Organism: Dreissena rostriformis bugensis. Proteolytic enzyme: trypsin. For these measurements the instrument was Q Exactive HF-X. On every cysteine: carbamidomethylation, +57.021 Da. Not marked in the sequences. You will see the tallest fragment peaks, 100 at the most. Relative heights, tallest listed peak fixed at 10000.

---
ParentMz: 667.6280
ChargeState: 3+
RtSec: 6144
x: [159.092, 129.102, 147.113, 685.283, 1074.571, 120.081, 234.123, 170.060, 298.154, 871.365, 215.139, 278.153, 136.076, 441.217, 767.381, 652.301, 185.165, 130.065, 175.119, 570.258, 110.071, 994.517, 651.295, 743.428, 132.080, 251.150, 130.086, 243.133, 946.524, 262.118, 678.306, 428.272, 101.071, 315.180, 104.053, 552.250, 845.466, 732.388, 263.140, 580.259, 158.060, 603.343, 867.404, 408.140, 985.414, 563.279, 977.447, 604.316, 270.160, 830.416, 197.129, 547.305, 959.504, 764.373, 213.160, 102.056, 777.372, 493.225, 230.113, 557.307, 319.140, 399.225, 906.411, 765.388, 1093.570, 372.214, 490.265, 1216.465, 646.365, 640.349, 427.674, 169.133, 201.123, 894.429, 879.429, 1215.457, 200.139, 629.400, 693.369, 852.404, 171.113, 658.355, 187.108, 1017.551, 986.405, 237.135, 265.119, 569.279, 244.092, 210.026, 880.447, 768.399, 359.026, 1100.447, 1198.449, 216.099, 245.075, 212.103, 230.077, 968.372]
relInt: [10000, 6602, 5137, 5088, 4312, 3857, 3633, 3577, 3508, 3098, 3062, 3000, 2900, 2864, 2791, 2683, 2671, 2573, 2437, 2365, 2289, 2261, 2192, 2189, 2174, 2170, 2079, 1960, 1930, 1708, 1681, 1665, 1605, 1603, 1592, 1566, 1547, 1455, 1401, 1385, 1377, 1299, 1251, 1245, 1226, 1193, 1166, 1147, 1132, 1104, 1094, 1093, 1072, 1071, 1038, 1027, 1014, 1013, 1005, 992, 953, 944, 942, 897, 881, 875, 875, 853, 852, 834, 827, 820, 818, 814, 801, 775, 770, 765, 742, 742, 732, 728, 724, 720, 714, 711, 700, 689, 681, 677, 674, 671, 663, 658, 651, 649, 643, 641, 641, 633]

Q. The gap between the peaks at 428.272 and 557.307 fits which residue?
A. The residue matching the gap of 129.035 is glutamate (E), residue mass 129.043.

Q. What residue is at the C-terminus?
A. It is lysine (K).

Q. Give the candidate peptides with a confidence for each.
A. WKLETQDDNWDEYMK - confident, 99%

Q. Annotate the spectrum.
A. immonium W (159.092) | y1-H2O (129.102) | y1 (147.113) | y5 (685.283) | b2-NH3 (298.154) | y6 (871.365) | y2 (278.153) | immonium Y (136.076) | y3 (441.217) | y4 (570.258) | y1-NH3 (130.086) | b3 (428.272) | immonium Q (101.071) | b2 (315.180) | immonium M (104.053) | y4-H2O (552.250) | internal-DEY (408.140) | y7 (985.414) | immonium E (102.056) | b4 (557.307) | y9 iso1 (1216.465) | b5-H2O (640.349) | y6-NH3++ (427.674) | y9 (1215.457) | b5 (658.355) | b6-H2O (768.399) | y8 (1100.447) | y9-NH3 (1198.449) | y7-NH3 (968.372)

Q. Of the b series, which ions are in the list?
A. b2, b3, b4 and b5.

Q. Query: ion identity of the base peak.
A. The peak at m/z 159.092 is immonium W: the immonium ion of tryptophan.

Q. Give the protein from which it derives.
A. Lipocalin/cytosolic fatty-acid binding domain-containing protein (DPMN_171383, A0A9D4IFI8, Dreissena polymorpha), residues 8 to 22.

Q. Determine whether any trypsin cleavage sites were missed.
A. 1, located after K2.